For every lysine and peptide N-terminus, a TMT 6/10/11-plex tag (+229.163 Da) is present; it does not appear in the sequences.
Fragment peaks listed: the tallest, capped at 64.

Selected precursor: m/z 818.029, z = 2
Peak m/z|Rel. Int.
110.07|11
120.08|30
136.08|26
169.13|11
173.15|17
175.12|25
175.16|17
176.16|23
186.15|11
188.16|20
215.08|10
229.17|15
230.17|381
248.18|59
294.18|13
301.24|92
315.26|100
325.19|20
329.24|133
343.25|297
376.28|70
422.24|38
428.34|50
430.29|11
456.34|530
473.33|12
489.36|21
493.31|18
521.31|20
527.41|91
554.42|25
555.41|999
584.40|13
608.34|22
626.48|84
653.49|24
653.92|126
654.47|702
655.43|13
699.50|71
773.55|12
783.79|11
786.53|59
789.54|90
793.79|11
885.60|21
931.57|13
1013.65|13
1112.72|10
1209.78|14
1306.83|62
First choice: VPSIYKLK
Estimated confidence: 0.85
Competing matches: VTGFLSRRLK (prob. 0.05)
The fragments do not clearly separate these candidates.
Elemental formula: C70[13C]12H138N13[15N]3O17
Theoretical neutral mass: 1634.0739 Da
Matched intensity: 20%
Cleavages seen: 4 of 7
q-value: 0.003
Protein match: Growth arrest specific 2 like 2 (GAS2L2, F7DLN6)
Residues: 768-775
Measured neutral mass: 1634.043 Da
Order not shown by the fragments: S3-K6
Assigned peaks for the first candidate: 136.08 = imm. Y; 230.17 = tag ion; 301.24 = a1; 329.24 = b1; 376.28 = y1; 489.36 = y2; 653.92 = y7++; 1209.78 = y6; 1306.83 = y7

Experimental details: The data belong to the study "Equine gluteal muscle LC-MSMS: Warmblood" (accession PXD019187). The sample comes from Equus caballus. Enzyme: trypsin. The data come from Q Exactive HF.